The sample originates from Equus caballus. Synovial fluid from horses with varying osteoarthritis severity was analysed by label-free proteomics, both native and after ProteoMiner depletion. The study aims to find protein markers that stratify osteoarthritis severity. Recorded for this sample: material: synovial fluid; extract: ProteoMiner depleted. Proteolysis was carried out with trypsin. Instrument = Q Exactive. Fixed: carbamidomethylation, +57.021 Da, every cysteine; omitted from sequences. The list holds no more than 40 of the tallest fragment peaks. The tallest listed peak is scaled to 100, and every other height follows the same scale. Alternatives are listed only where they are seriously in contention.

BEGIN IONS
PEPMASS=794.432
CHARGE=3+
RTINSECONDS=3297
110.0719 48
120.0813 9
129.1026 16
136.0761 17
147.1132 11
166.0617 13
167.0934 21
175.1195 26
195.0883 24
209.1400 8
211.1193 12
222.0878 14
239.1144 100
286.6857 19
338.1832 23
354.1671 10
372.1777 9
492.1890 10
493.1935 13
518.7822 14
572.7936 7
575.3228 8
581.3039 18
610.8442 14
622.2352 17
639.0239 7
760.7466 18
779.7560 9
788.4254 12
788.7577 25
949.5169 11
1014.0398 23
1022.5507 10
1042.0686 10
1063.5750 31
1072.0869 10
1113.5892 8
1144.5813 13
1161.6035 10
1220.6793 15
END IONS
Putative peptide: THVESLRVNLAPFSEELRQR
Certainty: 90%
Modified residues: none | Bond coverage: 8 of 19 | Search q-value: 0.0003 | Species: Equus caballus | Precursor neutral mass: 2380.274 Da | Order not fixed by the main ion series: E4-N9, P12-E16, L17-Q19
Explained peaks:
m/z 175.1195: y1
m/z 286.6857: y4(2+)
m/z 1161.6035: y9
m/z 581.3039: y9(2+)
m/z 1022.5507: y17(2+)
m/z 1072.0869: y18(2+)
m/z 760.7466: y19(3+)
m/z 239.1144: b2
m/z 338.1832: b3
m/z 518.7822: b9(2+)
m/z 575.3228: b10(2+)
m/z 1220.6793: b11
m/z 610.8442: b11(2+)
m/z 1144.5813: y9-NH3
m/z 572.7936: y9-NH3(2+)
m/z 949.5169: y16-NH3(2+)
m/z 1014.0398: y17-NH3(2+)
m/z 1063.5750: y18-NH3(2+)
m/z 211.1193: a2
m/z 788.4254: prec-H2O(3+)
m/z 788.7577: prec-NH3(3+)
m/z 354.1671: internal-EEL-H2O
m/z 372.1777: internal-EEL
m/z 493.1935: internal-FSEE
m/z 110.0719: imm H
m/z 120.0813: imm F